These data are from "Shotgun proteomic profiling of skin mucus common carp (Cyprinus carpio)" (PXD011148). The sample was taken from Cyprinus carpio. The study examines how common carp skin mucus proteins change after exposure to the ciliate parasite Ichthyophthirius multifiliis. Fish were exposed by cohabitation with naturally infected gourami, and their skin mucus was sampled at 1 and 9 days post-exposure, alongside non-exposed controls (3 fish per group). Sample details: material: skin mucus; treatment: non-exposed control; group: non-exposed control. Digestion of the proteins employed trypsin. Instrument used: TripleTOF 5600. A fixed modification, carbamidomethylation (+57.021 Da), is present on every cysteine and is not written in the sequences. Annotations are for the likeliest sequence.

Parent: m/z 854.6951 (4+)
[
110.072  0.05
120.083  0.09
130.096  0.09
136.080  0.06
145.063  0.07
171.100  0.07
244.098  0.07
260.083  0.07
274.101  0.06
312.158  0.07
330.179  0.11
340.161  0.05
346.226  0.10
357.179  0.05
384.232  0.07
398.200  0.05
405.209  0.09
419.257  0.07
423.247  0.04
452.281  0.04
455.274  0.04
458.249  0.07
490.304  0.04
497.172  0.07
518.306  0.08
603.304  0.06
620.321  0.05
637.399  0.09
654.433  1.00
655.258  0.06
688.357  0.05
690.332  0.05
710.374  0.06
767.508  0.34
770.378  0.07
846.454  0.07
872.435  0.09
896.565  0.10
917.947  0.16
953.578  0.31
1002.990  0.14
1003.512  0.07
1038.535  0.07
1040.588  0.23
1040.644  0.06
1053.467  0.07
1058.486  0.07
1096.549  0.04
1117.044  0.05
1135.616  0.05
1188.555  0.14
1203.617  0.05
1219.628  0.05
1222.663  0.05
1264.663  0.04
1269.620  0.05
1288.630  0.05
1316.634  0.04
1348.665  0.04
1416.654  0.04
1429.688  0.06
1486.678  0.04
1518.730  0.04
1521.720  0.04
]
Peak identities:
y(6)	654.433
y(7)	767.508
y(9)	953.578
b(23)²⁺	1188.555
b(3)-H2O	330.179
y(8)	896.565
y(6)-NH3	637.399
immonium F	120.083
b(5)	518.306
internal-SGE	274.101
immonium H	110.072
y(26)-NH3²⁺	1348.665
a(5)	490.304
b(26)-NH3²⁺	1316.634
b(14)	1518.730
Best match: LSFAVANKNSFSHDVSELGLDGSSGELPLVGIR
Est. probability: 60%
Alternative assignments: something else (40%)
Precursor neutral mass: 3414.751 Da